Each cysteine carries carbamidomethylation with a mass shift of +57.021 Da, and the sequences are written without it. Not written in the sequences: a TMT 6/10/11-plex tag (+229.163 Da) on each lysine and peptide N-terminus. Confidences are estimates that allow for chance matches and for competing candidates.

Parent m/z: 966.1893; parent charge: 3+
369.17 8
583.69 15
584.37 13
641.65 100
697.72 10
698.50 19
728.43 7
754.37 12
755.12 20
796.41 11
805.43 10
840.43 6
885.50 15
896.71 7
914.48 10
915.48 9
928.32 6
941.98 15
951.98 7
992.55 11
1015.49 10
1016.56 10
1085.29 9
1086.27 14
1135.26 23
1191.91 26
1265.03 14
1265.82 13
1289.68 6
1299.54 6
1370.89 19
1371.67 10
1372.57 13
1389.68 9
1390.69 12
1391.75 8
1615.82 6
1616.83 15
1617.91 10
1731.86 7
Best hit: unknown
Observed mass: 2895.546 Da

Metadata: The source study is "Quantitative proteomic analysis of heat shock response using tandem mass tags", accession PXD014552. The sample under study is from Saccharomyces cerevisiae. Yeast proteome changes during the heat shock response were quantified with TMT 2-plex labelling to assess the precision of peptide-level quantitation using multinotch MS3. Each labelled mix combines two conditions, was fractionated by basic-pH reversed-phase chromatography, and was analysed as a series of fractions; three such experiments were run. Sample conditions: run type: fraction series; method: TMT 2-plex, multinotch SPS-MS3, Orbitrap Fusion; fraction: super-fraction 10. Low-resolution MS/MS; allow 0.5 m/z on fragment masses.